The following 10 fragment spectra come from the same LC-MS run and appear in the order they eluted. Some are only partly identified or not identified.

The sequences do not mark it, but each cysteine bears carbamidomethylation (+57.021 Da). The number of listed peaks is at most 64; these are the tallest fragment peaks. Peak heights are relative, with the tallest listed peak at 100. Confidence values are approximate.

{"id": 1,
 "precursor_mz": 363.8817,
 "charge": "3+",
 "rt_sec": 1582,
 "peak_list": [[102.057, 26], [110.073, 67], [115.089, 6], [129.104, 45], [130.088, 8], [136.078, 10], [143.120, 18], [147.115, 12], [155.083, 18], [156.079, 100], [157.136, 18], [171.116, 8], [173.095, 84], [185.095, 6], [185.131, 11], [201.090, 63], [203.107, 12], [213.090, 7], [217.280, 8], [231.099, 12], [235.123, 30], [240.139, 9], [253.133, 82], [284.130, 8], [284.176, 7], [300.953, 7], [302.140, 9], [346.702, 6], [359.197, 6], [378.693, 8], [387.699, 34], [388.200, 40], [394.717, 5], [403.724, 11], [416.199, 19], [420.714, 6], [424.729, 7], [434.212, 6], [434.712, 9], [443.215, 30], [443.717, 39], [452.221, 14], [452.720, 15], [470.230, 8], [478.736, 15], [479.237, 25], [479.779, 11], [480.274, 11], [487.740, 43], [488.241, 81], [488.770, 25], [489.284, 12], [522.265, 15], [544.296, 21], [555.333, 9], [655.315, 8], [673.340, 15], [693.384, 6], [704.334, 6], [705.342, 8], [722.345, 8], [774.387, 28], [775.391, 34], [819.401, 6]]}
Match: LGINHSIAHK
P(correct): 60%
Next best: LGINHSLAHK (25%); something unlisted (15%)
Interpreted peaks (top candidate): imm H at 110.073 | y1-18 at 129.104 | y1-17 at 130.088 | a2 at 143.120 | y1 at 147.115 | b2 at 171.116 | y2 at 284.176 | y6^2+ at 346.702 | y7-18^2+ at 394.717 | y7^2+ at 403.724 | y9-18^2+ at 479.779 | y9^2+ at 488.770 | y5 at 555.333

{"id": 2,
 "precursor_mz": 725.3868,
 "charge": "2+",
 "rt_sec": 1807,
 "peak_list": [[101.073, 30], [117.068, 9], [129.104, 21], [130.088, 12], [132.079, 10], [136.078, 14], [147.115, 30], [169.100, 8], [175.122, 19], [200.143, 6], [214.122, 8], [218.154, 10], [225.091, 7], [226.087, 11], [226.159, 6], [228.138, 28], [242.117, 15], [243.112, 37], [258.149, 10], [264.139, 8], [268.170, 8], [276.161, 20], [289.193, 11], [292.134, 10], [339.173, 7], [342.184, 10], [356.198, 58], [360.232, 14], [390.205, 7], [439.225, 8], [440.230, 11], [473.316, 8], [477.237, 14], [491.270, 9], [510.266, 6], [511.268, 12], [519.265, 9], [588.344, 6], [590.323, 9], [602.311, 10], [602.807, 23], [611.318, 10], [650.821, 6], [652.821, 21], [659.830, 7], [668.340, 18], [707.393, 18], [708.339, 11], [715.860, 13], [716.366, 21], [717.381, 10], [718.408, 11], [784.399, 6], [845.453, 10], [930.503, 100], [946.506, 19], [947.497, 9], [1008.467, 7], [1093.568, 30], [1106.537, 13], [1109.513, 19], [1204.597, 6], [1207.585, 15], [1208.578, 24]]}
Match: LNQYPDKLSGGEK at M+1
P(correct): 99%
Formula: C63H101N17O22; Cleavages seen: 9 of 12
Interpreted peaks: imm Q at 101.073 | y1-18 at 129.104 | y1-17 at 130.088 | imm Y at 136.078 | y1 at 147.115 | a2 at 200.143 | b2 at 228.138 | internal NQ at 243.112 | y2-18 at 258.149 | internal QY-28 at 264.139 | y2 at 276.161 | internal QY at 292.134 | b3-17 at 339.173 | b3 at 356.198 | y4 at 390.205 | y5 at 477.237 | a4 at 491.270 | b4 at 519.265 | y6 at 590.323 | y11-18^2+ at 602.311 | y11-17^2+ at 602.807 | y11^2+ at 611.318 | y12-17^2+ at 659.830 | y12^2+ at 668.340 | precursor-17^2+ at 716.366 | y9 at 930.503 | y10 at 1093.568 | y11-17 at 1204.597

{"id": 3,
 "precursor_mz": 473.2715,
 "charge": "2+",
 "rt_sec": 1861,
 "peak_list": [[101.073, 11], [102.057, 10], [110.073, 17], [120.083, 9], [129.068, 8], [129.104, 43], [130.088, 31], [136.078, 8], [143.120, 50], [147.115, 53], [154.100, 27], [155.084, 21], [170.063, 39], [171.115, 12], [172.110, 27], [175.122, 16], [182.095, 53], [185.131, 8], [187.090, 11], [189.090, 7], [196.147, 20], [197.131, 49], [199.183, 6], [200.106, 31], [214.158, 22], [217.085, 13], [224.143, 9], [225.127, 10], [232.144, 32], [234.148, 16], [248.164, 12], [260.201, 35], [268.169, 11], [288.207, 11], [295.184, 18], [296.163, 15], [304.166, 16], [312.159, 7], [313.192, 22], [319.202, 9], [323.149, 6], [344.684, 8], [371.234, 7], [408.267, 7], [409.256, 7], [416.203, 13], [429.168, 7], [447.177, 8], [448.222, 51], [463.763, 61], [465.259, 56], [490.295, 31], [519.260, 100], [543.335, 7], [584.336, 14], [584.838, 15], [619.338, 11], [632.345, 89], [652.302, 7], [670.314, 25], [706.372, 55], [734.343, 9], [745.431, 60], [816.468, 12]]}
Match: QAILASEGR at M+1
P(correct): 99%
Formula: C39H69N13O14; Cleavages seen: 7 of 8
Interpreted peaks: a1 at 101.073 | imm E at 102.057 | a2 at 172.110 | y1 at 175.122 | b2-18 at 182.095 | internal AI at 185.131 | internal SE-28 at 189.090 | b2 at 200.106 | internal SE at 217.085 | y2 at 232.144 | b3-18 at 295.184 | b3-17 at 296.163 | b3 at 313.192 | b4-18 at 408.267 | y4 at 448.222 | precursor-18^2+ at 463.763 | y5 at 519.260 | y6 at 632.345 | y7 at 745.431 | y8 at 816.468

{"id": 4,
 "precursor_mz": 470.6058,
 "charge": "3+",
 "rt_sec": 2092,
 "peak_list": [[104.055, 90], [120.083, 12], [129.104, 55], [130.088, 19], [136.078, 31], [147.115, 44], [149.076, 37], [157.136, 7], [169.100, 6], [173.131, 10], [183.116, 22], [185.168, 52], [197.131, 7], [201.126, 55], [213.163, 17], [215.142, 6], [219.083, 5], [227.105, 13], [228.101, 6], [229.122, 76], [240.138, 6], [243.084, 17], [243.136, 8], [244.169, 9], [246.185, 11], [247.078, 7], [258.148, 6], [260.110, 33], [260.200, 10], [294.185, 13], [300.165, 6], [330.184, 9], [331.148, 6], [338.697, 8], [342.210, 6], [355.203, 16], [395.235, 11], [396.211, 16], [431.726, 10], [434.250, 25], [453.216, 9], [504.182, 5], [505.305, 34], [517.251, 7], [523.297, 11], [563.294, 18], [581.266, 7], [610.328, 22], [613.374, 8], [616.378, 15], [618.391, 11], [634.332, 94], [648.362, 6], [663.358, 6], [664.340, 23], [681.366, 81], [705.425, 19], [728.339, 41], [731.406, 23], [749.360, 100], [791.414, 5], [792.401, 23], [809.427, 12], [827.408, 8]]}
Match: LKNQGYSLGSTIK at M+1
P(correct): 90%
Formula: C62H105N17O20; Cleavages seen: 6 of 12
Interpreted peaks: y1-18 at 129.104 | y1-17 at 130.088 | imm Y at 136.078 | y1 at 147.115 | y2 at 260.200 | b7^2+ at 396.211 | y5 at 505.305 | y6 at 618.391 | y12^2+ at 648.362 | y7 at 705.425 | b7 at 791.414

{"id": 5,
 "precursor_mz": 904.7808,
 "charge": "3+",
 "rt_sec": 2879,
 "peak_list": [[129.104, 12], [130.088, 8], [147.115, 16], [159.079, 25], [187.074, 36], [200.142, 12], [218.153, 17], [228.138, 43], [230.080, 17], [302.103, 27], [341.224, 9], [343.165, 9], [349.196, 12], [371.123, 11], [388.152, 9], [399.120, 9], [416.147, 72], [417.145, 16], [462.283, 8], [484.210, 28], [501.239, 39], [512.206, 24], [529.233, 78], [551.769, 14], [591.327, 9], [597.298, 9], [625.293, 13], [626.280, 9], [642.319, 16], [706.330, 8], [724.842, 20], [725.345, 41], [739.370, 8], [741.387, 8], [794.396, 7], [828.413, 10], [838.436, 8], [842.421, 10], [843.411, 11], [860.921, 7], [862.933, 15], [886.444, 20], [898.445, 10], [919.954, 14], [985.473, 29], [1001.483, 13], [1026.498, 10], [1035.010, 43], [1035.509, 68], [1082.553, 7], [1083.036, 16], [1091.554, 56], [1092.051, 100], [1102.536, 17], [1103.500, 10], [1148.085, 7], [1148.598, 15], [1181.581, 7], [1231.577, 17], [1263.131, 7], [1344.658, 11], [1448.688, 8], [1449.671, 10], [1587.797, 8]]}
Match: DADNIIVMNHGSVIETGTHDELMAK at M+2
P(correct): 99%
Formula: C113H184N32O41S2; Cleavages seen: 19 of 24
Interpreted peaks: y1-18 at 129.104 | y1-17 at 130.088 | y1 at 147.115 | a2 at 159.079 | b2 at 187.074 | y2-18 at 200.142 | y2 at 218.153 | internal NI at 228.138 | internal DN at 230.080 | b3 at 302.103 | internal NII at 341.224 | internal DNI at 343.165 | y3 at 349.196 | a4 at 388.152 | b4-17 at 399.120 | b4 at 416.147 | y4 at 462.283 | y9^2+ at 501.239 | b5-17 at 512.206 | b5 at 529.233 | y10^2+ at 551.769 | y5 at 591.327 | b6-17 at 625.293 | b6 at 642.319 | b7 at 741.387 | y15^2+ at 794.396 | y7 at 843.411 | y16^2+ at 862.933 | precursor-17^3+ at 898.445 | y17^2+ at 919.954 | y18^2+ at 985.473 | y9 at 1001.483 | y19-17^2+ at 1026.498 | y19^2+ at 1035.010 | y19^2+ 13C at 1035.509 | y20-18^2+ at 1082.553 | y20-17^2+ at 1083.036 | y20^2+ at 1091.554 | y20^2+ 13C at 1092.051 | y10 at 1102.536 | y21^2+ at 1148.085 | b22^2+ at 1181.581 | y11 at 1231.577 | y12 at 1344.658 | y15 at 1587.797

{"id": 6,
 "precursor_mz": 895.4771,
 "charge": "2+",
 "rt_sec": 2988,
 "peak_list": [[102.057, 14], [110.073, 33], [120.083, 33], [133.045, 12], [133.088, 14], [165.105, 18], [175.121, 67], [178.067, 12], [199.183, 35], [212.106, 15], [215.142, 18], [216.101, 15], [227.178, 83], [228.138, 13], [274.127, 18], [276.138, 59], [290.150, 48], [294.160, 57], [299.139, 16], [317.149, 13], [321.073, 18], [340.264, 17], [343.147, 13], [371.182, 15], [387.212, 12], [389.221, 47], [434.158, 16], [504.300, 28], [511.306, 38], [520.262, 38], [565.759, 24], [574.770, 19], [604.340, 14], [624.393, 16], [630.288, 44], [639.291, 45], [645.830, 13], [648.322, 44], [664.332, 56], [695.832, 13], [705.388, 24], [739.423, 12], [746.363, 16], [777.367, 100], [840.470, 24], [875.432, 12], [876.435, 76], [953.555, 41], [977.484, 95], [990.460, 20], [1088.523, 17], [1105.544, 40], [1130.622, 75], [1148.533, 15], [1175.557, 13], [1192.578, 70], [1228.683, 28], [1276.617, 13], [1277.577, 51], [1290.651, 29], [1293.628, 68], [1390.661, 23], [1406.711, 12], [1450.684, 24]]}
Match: ILICCPTNITSIEQK
P(correct): 90%
Formula: C76H132N20O25S2; Cleavages seen: 6 of 14
Interpreted peaks: imm E at 102.057 | imm C(cam) at 133.045 | a2 at 199.183 | b2 at 227.178 | b3 at 340.264 | y5 at 604.340 | y11^2+ at 645.830 | y6 at 705.388 | y10 at 1130.622 | y11 at 1290.651 | y12 at 1450.684

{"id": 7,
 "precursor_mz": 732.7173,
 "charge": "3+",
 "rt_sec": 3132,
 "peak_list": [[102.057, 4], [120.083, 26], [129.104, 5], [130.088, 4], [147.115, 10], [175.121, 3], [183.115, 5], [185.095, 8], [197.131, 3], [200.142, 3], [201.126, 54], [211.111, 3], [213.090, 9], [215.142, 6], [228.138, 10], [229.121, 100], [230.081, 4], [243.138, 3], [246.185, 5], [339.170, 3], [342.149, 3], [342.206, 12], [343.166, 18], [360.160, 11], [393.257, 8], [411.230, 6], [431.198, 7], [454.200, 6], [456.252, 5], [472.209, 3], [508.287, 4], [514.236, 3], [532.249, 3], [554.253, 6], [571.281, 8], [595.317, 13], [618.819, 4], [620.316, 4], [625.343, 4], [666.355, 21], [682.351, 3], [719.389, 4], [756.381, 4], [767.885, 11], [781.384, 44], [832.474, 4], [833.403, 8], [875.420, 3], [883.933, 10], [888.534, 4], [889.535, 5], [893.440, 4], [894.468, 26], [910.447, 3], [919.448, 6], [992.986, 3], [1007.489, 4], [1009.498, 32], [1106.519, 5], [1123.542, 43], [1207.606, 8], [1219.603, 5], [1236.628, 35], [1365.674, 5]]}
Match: GEFYLNGEKEPVLVVENMK at M+1
P(correct): 35%
Next best: MAFEGLSERLQNTIQRM[Oxidation]R (5%); GEFYLN[Deamidated]GEKEPVLVVENMK (5%); something unlisted (55%)
Interpreted peaks (top candidate): imm F at 120.083 | y1-17 at 130.088 | y1 at 147.115 | y5 at 620.316 | y6 at 719.389 | y7 at 832.474 | b16-18^2+ at 893.440

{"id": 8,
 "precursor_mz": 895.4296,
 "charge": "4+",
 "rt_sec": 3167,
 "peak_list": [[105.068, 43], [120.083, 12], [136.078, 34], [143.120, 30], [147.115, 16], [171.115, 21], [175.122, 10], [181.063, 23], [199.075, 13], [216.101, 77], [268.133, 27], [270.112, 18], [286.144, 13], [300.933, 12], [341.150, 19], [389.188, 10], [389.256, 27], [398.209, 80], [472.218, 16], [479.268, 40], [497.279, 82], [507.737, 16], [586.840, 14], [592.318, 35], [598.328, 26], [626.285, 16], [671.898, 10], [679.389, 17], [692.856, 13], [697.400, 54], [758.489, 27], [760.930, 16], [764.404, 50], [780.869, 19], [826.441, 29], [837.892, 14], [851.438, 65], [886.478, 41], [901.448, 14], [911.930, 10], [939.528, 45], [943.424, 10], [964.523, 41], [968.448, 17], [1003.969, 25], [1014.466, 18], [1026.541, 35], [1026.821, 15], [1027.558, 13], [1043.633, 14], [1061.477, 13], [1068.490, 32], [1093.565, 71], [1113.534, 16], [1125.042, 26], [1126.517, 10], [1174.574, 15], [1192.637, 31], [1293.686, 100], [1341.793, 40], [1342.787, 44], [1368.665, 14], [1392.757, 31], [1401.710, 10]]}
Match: SQPSTPENPGYAVIEANFNPAMHMHTYPYQGK at M+2
P(correct): 85%
Next best: something unlisted (15%)
Formula: C159H230N42O49S2; Cleavages seen: 11 of 31
Interpreted peaks: imm F at 120.083 | imm Y at 136.078 | y1 at 147.115 | b2-17 at 199.075 | b2 at 216.101 | y5 at 592.318 | y13^2+ at 780.869 | y14^2+ at 837.892 | y16^2+ at 968.448 | y17^2+ at 1003.969 | y18^2+ at 1068.490 | y19^2+ at 1125.042 | y20^2+ at 1174.574 | y24^2+ at 1368.665

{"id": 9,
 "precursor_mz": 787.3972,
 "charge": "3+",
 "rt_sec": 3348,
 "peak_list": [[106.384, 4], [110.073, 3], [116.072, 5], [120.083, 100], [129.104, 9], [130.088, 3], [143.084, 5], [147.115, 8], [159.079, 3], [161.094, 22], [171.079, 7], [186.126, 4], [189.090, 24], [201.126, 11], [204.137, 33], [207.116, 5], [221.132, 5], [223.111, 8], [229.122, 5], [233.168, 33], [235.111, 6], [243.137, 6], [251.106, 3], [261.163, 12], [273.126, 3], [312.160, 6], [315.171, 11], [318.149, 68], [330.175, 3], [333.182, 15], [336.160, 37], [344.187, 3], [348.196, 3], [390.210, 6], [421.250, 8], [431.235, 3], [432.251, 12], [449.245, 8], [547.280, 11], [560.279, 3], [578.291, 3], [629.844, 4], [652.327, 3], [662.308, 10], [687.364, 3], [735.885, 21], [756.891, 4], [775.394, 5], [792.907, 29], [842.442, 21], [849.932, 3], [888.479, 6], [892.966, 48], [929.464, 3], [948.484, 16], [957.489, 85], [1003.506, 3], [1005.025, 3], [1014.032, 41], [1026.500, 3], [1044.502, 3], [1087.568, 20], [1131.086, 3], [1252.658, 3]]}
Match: EVTFGQWGLQAVDSHW[Oxidation]ITNR
P(correct): 35%
Next best: KNSYCLEQDIRFTCIVEGK (15%); something unlisted (50%)
Interpreted peaks (top candidate): imm H at 110.073 | imm F at 120.083 | a2 at 201.126 | b2 at 229.122 | b3-18 at 312.160 | b3 at 330.175 | y5-18^2+ at 344.187 | internal VTF at 348.196 | y3 at 390.210 | b6 at 662.308 | y5-18 at 687.364 | y13^2+ at 756.891 | y6 at 842.442 | y14^2+ at 849.932 | y7 at 929.464 | y8-18 at 1026.500 | y8 at 1044.502

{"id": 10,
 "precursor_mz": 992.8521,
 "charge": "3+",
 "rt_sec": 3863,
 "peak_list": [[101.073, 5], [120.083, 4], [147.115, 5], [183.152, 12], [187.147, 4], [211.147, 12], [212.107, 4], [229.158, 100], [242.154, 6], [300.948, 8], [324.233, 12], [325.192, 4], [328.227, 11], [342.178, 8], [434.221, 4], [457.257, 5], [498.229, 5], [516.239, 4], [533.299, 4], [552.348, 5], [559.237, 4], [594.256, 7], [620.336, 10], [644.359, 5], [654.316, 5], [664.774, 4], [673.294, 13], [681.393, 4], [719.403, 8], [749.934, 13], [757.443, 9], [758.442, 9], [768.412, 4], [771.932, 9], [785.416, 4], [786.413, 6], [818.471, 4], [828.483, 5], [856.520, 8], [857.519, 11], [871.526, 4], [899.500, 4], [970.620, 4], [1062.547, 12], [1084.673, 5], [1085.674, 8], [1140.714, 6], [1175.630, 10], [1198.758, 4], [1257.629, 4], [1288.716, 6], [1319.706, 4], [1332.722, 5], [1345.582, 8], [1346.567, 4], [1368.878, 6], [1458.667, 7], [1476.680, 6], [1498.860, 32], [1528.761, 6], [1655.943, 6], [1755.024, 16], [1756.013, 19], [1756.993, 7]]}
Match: TNMQHYGNTSAASIPILLDEVVSSGELK at M+2
P(correct): 90%
Formula: C128H208N34O45S; Cleavages seen: 9 of 27
Interpreted peaks: imm Q at 101.073 | y1 at 147.115 | internal IPI at 324.233 | y5 at 533.299 | internal PILLD at 552.348 | b5-18 at 594.256 | y6 at 620.336 | b13-18^2+ at 673.294 | internal PILLDE at 681.393 | y7 at 719.403 | y14^2+ at 749.934 | y8 at 818.471 | y10 at 1062.547 | y11 at 1175.630 | y12 at 1288.716 | b13-18 at 1345.582 | b13-17 at 1346.567 | b14-18 at 1458.667 | b14 at 1476.680 | y14 at 1498.860

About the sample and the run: Experimental condition: material: bacterial cells; medium: meat simulation medium; time: exponential growth phase. enzyme=trypsin. Spectra were acquired by HCD fragmentation; the instrument was Q Exactive HF-X.